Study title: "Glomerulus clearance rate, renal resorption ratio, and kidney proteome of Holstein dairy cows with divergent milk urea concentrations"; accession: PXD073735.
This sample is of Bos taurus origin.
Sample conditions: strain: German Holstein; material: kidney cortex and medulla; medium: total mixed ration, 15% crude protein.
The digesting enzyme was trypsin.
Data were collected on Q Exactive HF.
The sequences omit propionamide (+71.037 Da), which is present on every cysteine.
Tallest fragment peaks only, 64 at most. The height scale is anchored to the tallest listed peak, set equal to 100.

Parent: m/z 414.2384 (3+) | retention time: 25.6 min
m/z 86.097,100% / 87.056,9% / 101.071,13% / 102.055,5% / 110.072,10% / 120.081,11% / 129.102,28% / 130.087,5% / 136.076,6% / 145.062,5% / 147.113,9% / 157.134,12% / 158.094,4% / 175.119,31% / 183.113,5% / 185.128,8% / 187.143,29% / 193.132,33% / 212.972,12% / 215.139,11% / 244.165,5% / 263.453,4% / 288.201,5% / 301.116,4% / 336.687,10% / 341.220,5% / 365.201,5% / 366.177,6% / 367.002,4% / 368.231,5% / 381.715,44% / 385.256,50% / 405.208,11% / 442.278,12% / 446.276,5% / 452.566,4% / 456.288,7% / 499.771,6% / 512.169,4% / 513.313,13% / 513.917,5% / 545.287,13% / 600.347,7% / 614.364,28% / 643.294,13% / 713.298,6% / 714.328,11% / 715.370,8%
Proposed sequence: GQKVLDSGAPIR (0.99)
PTMs: none; Formula: C53H93N17O17; Monoisotopic mass: 1239.6935 Da; Share of listed intensity explained: 44%; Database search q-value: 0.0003; Protein: ATP synthase F(1) complex catalytic subunit beta, mitochondrial (ATP5F1B, P00829); Residues: 122-133; Species: Bos taurus; Neutral mass: 1239.693 Da; Order not shown by the fragments: G1-L5
Fragment annotation:
y1 175.119
y2 288.201
y3 385.256
y3++ 193.132
y4 456.288
y5 513.313
y6 600.347
y7 715.370
y3-NH3 368.231
a2 158.094
int. SG 145.062
imm L/I 86.097
imm Q 101.071